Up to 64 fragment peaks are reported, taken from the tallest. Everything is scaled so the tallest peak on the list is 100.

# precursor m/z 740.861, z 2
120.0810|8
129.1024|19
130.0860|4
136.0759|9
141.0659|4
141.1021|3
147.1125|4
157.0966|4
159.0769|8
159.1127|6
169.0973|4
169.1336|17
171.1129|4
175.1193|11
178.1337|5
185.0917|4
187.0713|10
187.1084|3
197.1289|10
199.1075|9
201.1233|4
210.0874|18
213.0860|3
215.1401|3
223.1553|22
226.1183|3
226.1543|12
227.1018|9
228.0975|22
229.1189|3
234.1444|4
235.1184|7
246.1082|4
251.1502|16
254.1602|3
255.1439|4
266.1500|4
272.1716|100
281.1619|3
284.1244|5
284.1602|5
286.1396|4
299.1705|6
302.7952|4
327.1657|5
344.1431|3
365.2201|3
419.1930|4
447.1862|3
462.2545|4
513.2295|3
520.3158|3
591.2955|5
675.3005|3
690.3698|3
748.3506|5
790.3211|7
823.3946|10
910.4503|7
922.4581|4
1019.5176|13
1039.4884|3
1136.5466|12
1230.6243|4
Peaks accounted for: [(228.0975, "b3-H2O"), (129.1024, "y1-H2O"), (1136.5466, "y10"), (136.0759, "Imm-Y"), (159.0769, "b2"), (910.4503, "y8"), (327.1657, "b4-H2O"), (591.2955, "y5"), (462.2545, "y4"), (147.1125, "y1"), (141.0659, "b2-H2O"), (234.1444, "y2"), (246.1082, "b3"), (130.0860, "y1-NH3"), (690.3698, "y6"), (1039.4884, "y9")]
Putative peptide: ASSVPEGYVEDLSK, very high
Modified residues: none
Elemental formula: C64H101N15O25
Monoisotopic mass: 1479.7093 Da
Bonds covered: 10 of 13
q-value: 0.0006
Precursor neutral mass: 1479.707 Da

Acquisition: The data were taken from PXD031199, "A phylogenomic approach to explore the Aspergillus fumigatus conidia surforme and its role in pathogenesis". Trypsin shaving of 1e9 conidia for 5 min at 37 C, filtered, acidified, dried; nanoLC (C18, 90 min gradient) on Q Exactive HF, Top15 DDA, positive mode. Experimental condition: material: conidial surface peptides (trypsin shaving); medium: potato dextrose agar. Protein cleavage by trypsin. Tandem mass spectra were obtained on Q Exactive HF.